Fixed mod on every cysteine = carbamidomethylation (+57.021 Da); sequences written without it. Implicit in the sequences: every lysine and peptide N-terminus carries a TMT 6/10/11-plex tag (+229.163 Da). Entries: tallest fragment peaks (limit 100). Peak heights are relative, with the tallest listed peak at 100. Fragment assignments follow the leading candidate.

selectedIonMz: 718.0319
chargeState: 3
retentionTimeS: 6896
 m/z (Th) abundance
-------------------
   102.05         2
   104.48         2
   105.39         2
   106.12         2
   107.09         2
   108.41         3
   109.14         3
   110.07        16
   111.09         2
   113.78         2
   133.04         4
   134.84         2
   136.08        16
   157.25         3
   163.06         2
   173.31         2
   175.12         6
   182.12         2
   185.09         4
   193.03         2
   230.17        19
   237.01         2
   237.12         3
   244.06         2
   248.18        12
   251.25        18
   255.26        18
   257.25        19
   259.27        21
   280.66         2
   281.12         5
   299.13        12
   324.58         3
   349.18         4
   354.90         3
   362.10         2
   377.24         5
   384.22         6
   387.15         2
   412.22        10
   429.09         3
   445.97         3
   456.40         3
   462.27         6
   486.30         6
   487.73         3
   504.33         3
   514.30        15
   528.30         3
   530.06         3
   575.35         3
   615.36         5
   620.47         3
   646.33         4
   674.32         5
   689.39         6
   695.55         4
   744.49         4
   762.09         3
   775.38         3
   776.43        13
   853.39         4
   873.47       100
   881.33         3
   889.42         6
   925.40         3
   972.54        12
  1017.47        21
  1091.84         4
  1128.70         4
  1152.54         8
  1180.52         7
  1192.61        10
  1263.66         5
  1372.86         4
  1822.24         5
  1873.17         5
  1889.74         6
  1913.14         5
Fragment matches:
- imm(H), 110.07
- imm(C(cam)), 133.04
- imm(Y), 136.08
- y1, 175.12
- int PS, 185.09
- cleaved tag, 230.17
- int PSN-H2O, 281.12
- int PSN, 299.13
- y3, 349.18
- b1, 377.24
- int PSNI, 412.22
- y4, 462.27
- a2, 486.30
- b2, 514.30
- y5, 575.35
- a3, 646.33
- b3, 674.32
- y6, 689.39
- b4, 775.38
- y7, 776.43
- y8, 873.47
- b5, 889.42
- y9, 972.54
- b7, 1017.47
- a8, 1152.54
- b8, 1180.52
- y11, 1192.61
- y12, 1263.66
Rank 1: FHCTNAGYVPSNILSSR
ID confidence: almost certain, 99%
Modifications: only the fixed ones
Calculated monoisotopic mass: 2151.0734 Da
Cleavages seen: 15 of 16
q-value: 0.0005
Protein match: Glucosidase 2 subunit beta (MGAL_10B008376, A0A8B6BHJ8)
Organism: Mytilus galloprovincialis
Precursor neutral mass: 2151.074 Da
Order taken from the database: none

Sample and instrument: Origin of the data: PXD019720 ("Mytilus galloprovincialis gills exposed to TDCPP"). Sample species: Mytilus galloprovincialis. Sample details: run type: fraction series; material: gills; mixed conditions: control, solvent control (acetone) and TDCPP 10 µg/L at 7 and 28 days; extract: high pH reversed-phase peptide fraction; fraction: fraction 8. The sample was digested using trypsin. The instrument in this experiment was LTQ Orbitrap Elite.